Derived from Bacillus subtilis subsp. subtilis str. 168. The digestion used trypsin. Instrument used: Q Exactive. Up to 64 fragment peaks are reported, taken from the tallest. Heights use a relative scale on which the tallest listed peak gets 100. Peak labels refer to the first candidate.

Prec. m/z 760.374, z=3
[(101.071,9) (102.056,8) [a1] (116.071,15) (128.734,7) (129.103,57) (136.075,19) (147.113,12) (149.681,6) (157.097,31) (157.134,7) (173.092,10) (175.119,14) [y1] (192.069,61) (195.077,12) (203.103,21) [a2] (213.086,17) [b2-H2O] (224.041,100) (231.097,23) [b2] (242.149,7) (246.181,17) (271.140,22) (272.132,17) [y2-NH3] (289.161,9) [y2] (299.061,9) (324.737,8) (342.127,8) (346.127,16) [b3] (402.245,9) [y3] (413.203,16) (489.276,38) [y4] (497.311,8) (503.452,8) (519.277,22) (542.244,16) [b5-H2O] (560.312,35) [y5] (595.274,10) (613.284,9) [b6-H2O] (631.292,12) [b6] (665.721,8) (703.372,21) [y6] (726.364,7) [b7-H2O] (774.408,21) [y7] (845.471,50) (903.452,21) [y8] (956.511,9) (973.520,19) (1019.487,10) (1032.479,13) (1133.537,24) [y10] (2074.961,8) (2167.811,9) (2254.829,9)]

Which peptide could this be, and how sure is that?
{"ETDITALMTAVTEEAE(me)ASLNR": "90%"}

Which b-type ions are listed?
b2, b3 and b6.

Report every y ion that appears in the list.
y1, y2, y3, y4, y5, y6, y7, y8 and y10.

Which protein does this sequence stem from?
Protein YloV (yloV, O34751), residues 151 to 171.